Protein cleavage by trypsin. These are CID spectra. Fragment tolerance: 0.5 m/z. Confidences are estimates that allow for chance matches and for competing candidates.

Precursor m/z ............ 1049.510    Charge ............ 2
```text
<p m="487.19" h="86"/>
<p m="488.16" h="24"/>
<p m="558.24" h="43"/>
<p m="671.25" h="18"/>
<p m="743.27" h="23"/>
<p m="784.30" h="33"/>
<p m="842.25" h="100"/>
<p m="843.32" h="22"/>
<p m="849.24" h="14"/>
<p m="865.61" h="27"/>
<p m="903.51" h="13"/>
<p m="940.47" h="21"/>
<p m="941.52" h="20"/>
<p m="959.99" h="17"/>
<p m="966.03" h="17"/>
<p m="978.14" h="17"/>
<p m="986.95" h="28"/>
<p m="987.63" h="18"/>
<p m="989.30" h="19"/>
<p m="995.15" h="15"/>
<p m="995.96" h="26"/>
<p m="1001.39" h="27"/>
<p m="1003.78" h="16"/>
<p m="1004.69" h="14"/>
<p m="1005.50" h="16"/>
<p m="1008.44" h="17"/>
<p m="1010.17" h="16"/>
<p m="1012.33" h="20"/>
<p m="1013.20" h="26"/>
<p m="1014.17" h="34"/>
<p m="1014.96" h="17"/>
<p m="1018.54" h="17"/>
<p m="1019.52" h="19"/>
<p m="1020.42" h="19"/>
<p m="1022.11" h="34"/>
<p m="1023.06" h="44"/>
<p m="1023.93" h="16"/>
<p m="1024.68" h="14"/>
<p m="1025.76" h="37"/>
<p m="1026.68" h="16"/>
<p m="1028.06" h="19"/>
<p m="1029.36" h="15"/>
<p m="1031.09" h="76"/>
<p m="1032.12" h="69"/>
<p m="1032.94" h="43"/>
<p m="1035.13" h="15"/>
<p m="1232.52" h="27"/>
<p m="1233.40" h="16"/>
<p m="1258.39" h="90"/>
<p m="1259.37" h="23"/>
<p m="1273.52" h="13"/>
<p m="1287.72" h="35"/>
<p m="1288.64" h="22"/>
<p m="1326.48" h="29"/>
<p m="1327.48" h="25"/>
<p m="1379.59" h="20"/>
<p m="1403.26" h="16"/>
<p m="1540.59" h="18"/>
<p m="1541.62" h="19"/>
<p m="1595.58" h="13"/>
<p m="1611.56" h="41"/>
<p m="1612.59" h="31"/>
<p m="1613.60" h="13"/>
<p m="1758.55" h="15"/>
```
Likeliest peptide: FEDAANAFYEGVLLAPENK (good)
Mods: none | Formula: C96H140N22O31 | Cleavages seen: 8 of 18 | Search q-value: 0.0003 | Measured neutral mass: 2097.005 Da | Order taken from the database: F1-A7, G11-V12, P16-K19
Peak labels: y4 (487.19), y5 (558.24), b15 (1611.56), y7 (784.30), b15 isotope (1612.59), y11 (1232.52), y4 isotope (488.16), y9 (940.47), y12 (1379.59), b9-NH3 (1012.33), b14 isotope (1541.62), y6 (671.25), b14 (1540.59), y11 isotope (1233.40), b9 (1029.36), b8-NH3 (849.24)